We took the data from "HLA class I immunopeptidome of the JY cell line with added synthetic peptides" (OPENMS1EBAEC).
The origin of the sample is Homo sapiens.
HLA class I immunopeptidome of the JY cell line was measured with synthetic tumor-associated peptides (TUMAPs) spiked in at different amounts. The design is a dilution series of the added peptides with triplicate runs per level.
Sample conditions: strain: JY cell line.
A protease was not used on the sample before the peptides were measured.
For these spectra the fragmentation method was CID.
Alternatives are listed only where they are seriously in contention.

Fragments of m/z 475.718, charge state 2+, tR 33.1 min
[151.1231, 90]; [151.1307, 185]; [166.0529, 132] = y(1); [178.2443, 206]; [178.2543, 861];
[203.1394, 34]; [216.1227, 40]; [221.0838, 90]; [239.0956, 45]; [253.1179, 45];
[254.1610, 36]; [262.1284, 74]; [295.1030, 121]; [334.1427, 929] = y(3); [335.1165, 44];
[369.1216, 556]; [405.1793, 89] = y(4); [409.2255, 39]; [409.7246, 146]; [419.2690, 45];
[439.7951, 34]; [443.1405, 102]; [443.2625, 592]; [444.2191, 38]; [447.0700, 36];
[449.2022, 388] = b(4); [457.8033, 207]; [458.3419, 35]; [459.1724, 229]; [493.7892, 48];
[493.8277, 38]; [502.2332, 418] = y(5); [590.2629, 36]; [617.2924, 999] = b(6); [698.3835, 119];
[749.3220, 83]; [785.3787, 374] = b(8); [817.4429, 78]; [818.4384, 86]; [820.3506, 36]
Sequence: SPYTPAPAM(ox)
Estimated confidence: very high, 99%
Share of listed intensity explained: 43%; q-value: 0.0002; Protein match: Transcription factor Dp-2 (TFDP2, Q14188); Residues: 80-88; Residues whose order the peaks leave open: S1-T4, P7-A8